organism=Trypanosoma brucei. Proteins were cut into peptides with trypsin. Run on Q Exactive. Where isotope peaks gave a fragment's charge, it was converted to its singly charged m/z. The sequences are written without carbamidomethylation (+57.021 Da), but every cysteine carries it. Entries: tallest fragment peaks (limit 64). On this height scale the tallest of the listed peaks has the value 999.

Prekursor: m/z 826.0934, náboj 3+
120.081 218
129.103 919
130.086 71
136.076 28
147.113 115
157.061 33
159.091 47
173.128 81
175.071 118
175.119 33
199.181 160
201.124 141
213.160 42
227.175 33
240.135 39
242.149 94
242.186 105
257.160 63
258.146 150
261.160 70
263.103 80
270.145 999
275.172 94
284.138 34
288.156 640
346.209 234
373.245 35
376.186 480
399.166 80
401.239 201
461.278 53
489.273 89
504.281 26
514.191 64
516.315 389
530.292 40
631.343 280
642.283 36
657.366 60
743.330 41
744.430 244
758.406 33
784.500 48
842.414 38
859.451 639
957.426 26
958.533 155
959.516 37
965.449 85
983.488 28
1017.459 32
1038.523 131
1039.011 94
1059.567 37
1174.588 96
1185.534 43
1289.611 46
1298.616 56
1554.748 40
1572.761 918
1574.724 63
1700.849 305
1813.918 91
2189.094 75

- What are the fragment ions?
  147.113 y1 +K; 275.172 y2 +Q; 346.209 y3 +A; 516.315 y5 +GL; 631.343 y6 +D; 744.430 y7 +L; 859.451 y8 +D; 958.533 y9 +V; 1059.567 y10 +T; 530.292 y10^2; 1174.588 y11 +D; 1289.611 y12 +D; 1572.761 y14 +PW; 1700.849 y15 +K; 1813.918 y16 +I; 1038.523 y18^2 +FD; 2189.094 y19 +L; 175.071 b2 +SS; 288.156 b3 +I; 401.239 b4 +L; 129.103 y1-H2O; 130.086 y1-NH3; 257.160 y2-H2O; 258.146 y2-NH3; 1554.748 y14-H2O; 157.061 b2-H2O; 270.145 b3-H2O; 758.406 b7-H2O; 373.245 a4; 173.128 internal-SI-CO; 199.181 internal-IL-CO; 201.124 internal-SI; 227.175 internal-IL; 242.149 internal-GLA; 242.186 internal-IK; 261.160 internal-LF; 263.103 internal-FD; 284.138 internal-PW; 376.186 internal-LFD; 399.166 internal-PWD; 461.278 internal-SILF; 489.273 internal-ILFD; 504.281 internal-FDIK; 514.191 internal-PWDD; 120.081 imm(F); 159.091 imm(W)

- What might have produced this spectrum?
  SSILFDIKPWDDTVDLDGLAQK
Assignment confidence: 99%

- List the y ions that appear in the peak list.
  y1, y2, y3, y5, y6, y7, y8, y9, y10, y11, y12, y14, y15, y16, y18 and y19.

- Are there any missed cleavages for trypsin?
  No site was missed.

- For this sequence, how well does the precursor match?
  The calculated value is m/z 826.0917, and the resulting error is +2.0 ppm.

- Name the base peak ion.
  m/z 270.145 is labelled b3-H2O, which refers to the first 3 residues (SSI), charge 1+ after loss of water.